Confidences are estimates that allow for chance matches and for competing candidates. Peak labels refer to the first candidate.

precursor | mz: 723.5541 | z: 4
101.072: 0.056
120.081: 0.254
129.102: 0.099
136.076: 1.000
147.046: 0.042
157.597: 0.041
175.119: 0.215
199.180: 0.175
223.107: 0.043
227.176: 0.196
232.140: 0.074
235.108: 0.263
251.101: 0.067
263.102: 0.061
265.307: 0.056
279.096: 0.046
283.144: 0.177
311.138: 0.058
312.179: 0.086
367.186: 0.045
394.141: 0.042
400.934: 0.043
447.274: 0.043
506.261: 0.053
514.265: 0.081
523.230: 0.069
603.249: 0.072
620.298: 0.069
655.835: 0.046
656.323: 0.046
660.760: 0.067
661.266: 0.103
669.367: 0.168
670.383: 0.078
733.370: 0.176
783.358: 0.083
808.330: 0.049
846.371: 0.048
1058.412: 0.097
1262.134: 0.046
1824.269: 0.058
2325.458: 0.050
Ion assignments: 175.119 y_1 +R | 312.179 y_2 +H | 506.261 y_4 +GH | 620.298 y_5 +N | 783.358 y_6 +Y | 1058.412 y_8 +C[+57.0215]D | 603.249 y_9^2+ +F | 660.760 y_10^2+ +D | 227.176 b_2 +LL | 199.180 a_2 | 223.107 int(SY-CO) | 235.108 int(DF-CO) | 251.101 int(SY) | 263.102 int(DF) | 279.096 int(DY) | 283.144 int(YF-CO) | 311.138 int(YF) | 394.141 int(FMD) | 120.081 imm. F | 136.076 imm. Y | 661.266 y_10^2+ 13C
Interpretation: LLYFMDSYLDYM[+15.9949]DFC[+57.0215]DYNGHHR [0.45]; or LLYFM[+15.9949]DSYLDYMDFC[+57.0215]DYNGHHR [0.40]
The peaks do not settle the modification site.
From protein: Low-density lipoprotein receptor-related protein 2 (LRP2, P98164)
Species: Homo sapiens

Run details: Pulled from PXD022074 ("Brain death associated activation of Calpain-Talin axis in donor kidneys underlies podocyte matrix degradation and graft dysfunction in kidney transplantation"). Species: Homo sapiens. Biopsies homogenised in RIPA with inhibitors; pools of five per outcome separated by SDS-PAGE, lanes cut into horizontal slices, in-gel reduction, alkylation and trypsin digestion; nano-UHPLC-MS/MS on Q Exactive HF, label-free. Recorded for this sample: run type: fraction series; material: kidney cortex biopsy, pooled; fraction: gel slice 01. The digesting enzyme was trypsin. The mass spectrometer used for acquisition was Q Exactive HF.